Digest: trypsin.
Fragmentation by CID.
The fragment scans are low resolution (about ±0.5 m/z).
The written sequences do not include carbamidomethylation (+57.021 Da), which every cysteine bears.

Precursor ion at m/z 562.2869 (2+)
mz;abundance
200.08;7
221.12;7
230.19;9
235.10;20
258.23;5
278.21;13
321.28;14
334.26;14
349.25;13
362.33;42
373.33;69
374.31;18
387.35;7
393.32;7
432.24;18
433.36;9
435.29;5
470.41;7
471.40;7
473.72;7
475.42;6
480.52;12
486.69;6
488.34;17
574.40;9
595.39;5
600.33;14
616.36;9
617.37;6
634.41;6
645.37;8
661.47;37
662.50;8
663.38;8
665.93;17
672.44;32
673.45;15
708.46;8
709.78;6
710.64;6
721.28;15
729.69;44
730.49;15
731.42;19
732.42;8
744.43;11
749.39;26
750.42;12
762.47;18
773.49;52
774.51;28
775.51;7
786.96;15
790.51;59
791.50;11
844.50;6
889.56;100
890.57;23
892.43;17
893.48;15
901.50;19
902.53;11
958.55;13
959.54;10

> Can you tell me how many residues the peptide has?
The peptide is 10 residues long.

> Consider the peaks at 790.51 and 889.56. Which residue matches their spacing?
Taking the difference yields 99.05, in agreement with valine (V), residue mass 99.07.

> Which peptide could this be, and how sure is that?
SM[+15.9949]VESLVSQK
Chance of being right: 99%

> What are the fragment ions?
y3 362.33
y5 574.40
y6 661.47
y7 790.51
y8 889.56
b2 235.10
b3 334.26
b7 762.47
y2-NH3 258.23
y7-NH3 773.49
b6-H2O 645.37
b7-H2O 744.43
a4 435.29
y6 M+1 662.50
y7-NH3 M+1 774.51
y7 M+1 791.50
y8 M+1 890.57

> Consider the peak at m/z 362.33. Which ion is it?
The ion at m/z 362.33 is y3, corresponding to the last 3 residues (SQK), charge 1+.

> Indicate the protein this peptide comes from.
Cysteine--tRNA ligase (cysS, Q6MKR7, Bdellovibrio bacteriovorus), residues 123 to 132.